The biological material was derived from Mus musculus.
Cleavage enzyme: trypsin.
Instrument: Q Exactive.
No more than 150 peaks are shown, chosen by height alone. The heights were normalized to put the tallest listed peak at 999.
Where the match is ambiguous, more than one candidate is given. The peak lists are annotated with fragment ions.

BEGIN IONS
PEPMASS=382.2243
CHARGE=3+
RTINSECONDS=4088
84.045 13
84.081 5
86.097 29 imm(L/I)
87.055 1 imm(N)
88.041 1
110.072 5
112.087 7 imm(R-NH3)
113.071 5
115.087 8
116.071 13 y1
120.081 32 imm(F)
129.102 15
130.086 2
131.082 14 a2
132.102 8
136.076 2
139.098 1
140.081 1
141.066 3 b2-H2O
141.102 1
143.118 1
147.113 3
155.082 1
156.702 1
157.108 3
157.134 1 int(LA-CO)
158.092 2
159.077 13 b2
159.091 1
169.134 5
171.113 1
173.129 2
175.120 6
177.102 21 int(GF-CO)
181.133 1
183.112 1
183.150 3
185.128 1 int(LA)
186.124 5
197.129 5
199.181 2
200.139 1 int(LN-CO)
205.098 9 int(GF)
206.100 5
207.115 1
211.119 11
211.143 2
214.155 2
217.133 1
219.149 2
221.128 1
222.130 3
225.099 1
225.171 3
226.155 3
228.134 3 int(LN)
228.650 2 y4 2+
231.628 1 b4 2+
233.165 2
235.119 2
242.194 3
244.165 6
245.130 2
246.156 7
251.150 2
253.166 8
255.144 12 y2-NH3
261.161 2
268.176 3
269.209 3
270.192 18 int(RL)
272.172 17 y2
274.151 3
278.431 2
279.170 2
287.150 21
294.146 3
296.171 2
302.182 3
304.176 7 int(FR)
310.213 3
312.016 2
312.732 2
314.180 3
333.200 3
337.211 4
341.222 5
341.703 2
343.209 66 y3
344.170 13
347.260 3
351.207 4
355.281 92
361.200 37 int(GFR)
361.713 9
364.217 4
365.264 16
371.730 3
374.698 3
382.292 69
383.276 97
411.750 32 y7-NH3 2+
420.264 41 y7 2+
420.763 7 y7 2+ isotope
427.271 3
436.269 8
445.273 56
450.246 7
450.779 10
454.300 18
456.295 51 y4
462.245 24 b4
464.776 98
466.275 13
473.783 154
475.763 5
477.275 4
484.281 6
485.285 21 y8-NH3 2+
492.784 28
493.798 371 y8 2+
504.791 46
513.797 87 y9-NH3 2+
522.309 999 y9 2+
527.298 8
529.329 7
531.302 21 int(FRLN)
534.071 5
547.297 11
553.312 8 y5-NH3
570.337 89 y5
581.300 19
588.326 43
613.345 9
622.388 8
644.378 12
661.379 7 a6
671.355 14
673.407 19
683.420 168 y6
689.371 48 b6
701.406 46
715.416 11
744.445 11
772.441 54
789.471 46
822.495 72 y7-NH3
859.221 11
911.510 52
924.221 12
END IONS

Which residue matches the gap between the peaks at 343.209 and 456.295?
The difference is 113.086, which corresponds to leucine or isoleucine (L/I), residue mass 113.084.

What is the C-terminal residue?
P, that is, proline.

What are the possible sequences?
TGFRLNLARP - 99%

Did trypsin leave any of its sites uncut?
Uncut after R4; total 1.

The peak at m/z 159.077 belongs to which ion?
The signal at m/z 159.077 corresponds to b2, namely the first 2 residues (TG), charge 1+.

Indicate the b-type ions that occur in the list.
b2, b4 and b6.

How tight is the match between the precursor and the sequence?
The m/z should be 382.2244 in theory, so the error is -0.2 ppm.